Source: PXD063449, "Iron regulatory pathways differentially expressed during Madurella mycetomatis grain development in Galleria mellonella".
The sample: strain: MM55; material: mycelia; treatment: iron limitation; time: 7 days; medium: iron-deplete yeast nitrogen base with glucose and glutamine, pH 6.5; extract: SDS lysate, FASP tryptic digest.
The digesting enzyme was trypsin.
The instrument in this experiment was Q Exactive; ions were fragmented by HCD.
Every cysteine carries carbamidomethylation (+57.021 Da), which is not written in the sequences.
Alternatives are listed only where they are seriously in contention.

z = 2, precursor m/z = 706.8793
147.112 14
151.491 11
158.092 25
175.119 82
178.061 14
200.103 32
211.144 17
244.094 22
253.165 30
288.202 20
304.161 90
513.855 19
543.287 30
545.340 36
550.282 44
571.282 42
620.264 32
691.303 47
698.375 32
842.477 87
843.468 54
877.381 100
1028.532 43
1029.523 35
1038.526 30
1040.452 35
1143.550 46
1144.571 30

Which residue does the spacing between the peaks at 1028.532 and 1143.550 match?
Peak-to-peak difference 115.018; matches aspartate (D), residue mass 115.027.

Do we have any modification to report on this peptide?
Negative.

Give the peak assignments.
y1 = 175.119, y5 = 545.340, y8 = 842.477, y10 = 1028.532, y11 = 1143.550, b5 = 571.282, b10 = 1038.526, y1-NH3 = 158.092, b2-NH3 = 253.165, a5 = 543.287, p-NH3^2+ = 698.375

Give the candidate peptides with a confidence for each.
LRDGEPAEAVLSR
Probability correct: 99%

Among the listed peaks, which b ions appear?
b5 and b10.